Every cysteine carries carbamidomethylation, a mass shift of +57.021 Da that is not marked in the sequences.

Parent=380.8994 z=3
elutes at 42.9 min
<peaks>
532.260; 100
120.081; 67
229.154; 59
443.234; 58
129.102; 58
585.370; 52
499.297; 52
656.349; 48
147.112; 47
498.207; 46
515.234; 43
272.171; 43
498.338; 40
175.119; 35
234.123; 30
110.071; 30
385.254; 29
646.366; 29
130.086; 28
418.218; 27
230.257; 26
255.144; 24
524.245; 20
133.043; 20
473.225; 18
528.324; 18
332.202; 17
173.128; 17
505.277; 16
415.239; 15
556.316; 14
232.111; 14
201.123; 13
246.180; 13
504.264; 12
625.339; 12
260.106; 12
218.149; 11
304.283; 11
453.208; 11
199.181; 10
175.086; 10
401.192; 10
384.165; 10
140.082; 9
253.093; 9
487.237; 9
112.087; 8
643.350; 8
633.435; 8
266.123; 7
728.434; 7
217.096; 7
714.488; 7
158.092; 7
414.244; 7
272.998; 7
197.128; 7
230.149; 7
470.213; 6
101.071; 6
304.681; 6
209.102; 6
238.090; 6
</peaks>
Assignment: GRTQLSLLPR (prob. 99%)
Elemental formula: C49H89N17O14
Error: -1.0 ppm
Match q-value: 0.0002
Species: Homo sapiens
Measured neutral mass: 1139.676 Da
Peak assignments:
443.234 b4
585.370 y5
499.297 RTQL internal
272.171 y2
498.338 y4
175.119 y1
385.254 y3
255.144 y2-NH3
528.324 a5
415.239 a4
556.316 b5
625.339 b6-H2O
112.087 imm. R-NH3
643.350 b6
158.092 b3++
101.071 imm. Q

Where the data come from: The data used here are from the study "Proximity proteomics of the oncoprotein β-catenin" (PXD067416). Origin (species): Homo sapiens. Recorded for this sample: strain: HEK293T; material: cells, streptavidin pull-down of biotinylated proteins; treatment: biotin; dose: 500 µM biotin; time: 3 h biotin labelling; medium: DMEM with 10% fetal bovine serum. The proteins were cleaved with trypsin. Acquired on LTQ Orbitrap Velos with HCD.